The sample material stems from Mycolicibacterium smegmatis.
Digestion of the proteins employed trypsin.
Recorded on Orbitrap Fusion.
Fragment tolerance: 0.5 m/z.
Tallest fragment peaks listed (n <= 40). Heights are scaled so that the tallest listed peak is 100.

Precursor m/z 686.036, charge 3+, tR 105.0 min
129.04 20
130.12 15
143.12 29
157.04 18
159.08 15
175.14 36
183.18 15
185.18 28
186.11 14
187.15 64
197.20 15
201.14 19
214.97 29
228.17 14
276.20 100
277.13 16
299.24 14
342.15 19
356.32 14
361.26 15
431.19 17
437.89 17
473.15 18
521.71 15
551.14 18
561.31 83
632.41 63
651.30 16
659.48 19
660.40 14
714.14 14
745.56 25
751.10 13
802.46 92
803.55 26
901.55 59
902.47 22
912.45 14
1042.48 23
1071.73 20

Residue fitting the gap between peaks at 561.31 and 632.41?
Gap: 71.10 | Match: alanine (A) | Residue mass: 71.04

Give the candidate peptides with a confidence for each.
{"TLDDELVAQGIVGIAGIDTR": 0.99}

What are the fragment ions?
276.20 y2; 802.46 y8; 561.31 y5; 187.15 a2; 632.41 y6; 901.55 y9; 175.14 y1; 803.55 y8 isotope; 745.56 y7; 1042.48 b10; 902.47 y9 isotope; 1071.73 y11; 197.20 b2-H2O; 521.71 b10++